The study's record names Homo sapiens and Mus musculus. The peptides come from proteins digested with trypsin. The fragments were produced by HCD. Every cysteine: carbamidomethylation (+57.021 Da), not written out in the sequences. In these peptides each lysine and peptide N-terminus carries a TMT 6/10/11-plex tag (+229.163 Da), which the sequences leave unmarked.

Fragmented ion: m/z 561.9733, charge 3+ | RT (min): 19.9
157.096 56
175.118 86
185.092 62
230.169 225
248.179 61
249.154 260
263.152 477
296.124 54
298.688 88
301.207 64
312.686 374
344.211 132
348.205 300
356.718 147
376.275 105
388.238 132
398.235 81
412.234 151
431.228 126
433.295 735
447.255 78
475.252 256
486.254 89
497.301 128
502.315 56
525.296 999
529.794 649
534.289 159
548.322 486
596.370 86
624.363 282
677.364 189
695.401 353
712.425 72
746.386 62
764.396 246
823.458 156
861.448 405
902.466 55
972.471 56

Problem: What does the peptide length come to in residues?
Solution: Length: 12 residues.

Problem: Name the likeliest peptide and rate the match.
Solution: ASHVAQPSEN(deam)GK (prob. 0.99)

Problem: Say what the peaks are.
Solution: 157.096 int PS-CO, 185.092 int PS, 230.169 whole tag, 263.152 b3++, 301.207 b1+, 312.686 b4++, 348.205 b5++, 376.275 y1+, 388.238 b2+, 412.234 b6++, 431.228 y6++, 433.295 y2+, 486.254 y7-H2O++, 497.301 a3+, 525.296 b3+, 548.322 y3+, 596.370 a4+, 624.363 b4+, 677.364 y4+, 695.401 b5+, 746.386 y5-H2O+, 764.396 y5+, 823.458 b6+, 861.448 y6+, 972.471 y7-NH3+

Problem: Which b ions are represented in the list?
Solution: b1, b2, b3, b4, b5 and b6.

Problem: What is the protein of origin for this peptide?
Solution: Membrane-bound glycerophospholipid O-acyltransferase 2 (Mboat2, Q8R3I2, Mus musculus), residues 206 to 217.